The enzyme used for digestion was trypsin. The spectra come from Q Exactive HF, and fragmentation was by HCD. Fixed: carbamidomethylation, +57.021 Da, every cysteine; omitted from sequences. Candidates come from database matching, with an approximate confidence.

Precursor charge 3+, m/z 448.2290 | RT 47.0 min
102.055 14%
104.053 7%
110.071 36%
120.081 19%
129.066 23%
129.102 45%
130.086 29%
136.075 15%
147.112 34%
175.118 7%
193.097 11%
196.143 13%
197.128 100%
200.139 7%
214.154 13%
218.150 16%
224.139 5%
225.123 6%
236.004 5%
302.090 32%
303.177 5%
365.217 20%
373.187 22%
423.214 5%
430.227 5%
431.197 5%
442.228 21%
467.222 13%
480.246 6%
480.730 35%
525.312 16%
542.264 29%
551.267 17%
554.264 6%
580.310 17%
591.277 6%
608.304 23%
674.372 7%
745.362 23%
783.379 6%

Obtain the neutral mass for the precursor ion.
Applying (m/z − 1.00728) × 3 yields 1341.665 Da.

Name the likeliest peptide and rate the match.
QIENLHQDFAK
Match probability: 99%

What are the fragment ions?
102.06 [immonium E], 110.07 [immonium H], 120.08 [immonium F], 129.10 [y1-H2O], 130.09 [y1-NH3], 147.11 [y1], 200.14 [y2-H2O], 214.15 [a2], 218.15 [y2], 224.14 [b2-H2O], 225.12 [b2-NH3], 365.22 [y3], 373.19 [y6++], 423.21 [b7-H2O++], 442.23 [precursor-H2O+++], 467.22 [b4-H2O], 480.25 [y4], 480.73 [b8-H2O++], 542.26 [y9-H2O++], 551.27 [y9++], 554.26 [b9-H2O++], 580.31 [b5-H2O], 591.28 [y5-NH3], 608.30 [y5], 745.36 [y6]

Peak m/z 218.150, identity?
The ion y2 gives the peak at m/z 218.150; it corresponds to the last 2 residues (AK), charge 1+.

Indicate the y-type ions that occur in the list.
y1, y2, y3, y4, y5, y6 and y9.